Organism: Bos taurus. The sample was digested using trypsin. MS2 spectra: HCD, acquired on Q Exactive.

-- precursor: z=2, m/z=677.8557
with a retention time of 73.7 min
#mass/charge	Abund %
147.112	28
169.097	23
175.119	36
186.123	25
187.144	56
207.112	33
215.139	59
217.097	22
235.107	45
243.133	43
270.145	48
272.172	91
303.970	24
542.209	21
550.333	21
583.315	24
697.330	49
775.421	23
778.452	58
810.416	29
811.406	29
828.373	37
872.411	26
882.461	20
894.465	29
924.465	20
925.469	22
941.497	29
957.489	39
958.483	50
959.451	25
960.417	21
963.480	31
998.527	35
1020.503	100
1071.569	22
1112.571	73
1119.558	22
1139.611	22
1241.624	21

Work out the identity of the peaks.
[(175.119, "y1"), (215.139, "a2"), (243.133, "b2"), (550.333, "y4"), (998.527, "y8"), (1112.571, "y9"), (1241.624, "y10")]

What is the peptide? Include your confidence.
IENGYVEYLVR
Certainty: 0.99

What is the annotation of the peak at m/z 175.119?
m/z 175.119: y1, the last residue (R), charge 1+.

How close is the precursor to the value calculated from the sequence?
Using the theoretical m/z of 677.8537, one obtains an error of +2.9 ppm.